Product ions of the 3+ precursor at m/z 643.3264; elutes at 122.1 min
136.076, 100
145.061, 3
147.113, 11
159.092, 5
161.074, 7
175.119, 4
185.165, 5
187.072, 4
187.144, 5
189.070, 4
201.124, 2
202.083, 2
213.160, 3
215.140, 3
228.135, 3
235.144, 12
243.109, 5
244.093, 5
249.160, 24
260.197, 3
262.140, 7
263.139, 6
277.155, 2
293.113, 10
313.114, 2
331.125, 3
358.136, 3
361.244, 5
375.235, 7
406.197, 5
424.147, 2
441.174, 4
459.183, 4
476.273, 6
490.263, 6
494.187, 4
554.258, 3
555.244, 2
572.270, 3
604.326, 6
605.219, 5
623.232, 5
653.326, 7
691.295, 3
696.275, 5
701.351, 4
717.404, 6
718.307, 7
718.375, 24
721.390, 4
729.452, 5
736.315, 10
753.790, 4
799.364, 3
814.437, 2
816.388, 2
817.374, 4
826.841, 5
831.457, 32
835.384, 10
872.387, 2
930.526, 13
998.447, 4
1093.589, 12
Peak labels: 147.113: y1 +K, 260.197: y2 +I, 361.244: y3 +T, 476.273: y4 +D, 604.326: y5 +Q, 718.375: y6 +N, 831.457: y7 +L, 930.526: y8 +V, 1093.589: y9 +Y, 145.061: b2 +SG, 202.083: b3 +G, 331.125: b4 +E, 494.187: b5 +Y, 623.232: b6 +E, 736.315: b7 +L, 835.384: b8 +V, 998.447: b9 +Y, 701.351: y6-NH3, 814.437: y7-NH3, 313.114: b4-H2O, 605.219: b6-H2O, 718.307: b7-H2O, 817.374: b8-H2O, 185.165: int. LV-CO, 187.072: int. GE, 187.144: int. TI-CO, 213.160: int. LV, 215.140: int. TI, 228.135: int. LN, 235.144: int. VY-CO, 243.109: int. NQ, 244.093: int. QD, 263.139: int. VY, 293.113: int. EY, 358.136: int. NQD, 406.197: int. YEL, 459.183: int. NQDT, 490.263: int. YVLN, 136.076: Y immonium
Possible identities:
  SGGEYELVYVLNQDTIK | very high
Mods: none
Molecular formula: C86H134N20O30
Monoisotopic mass: 1926.9575 Da
Explained intensity: 74%
Bonds covered: 15 of 16
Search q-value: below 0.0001
Order not fixed by the main ion series: S1-G2

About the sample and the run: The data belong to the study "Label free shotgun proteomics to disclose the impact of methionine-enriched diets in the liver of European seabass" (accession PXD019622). In terms of species, the sample is from Dicentrarchus labrax. Experimental condition: material: liver; time: 85 days of feeding. The protease used was trypsin. The instrument was Q Exactive.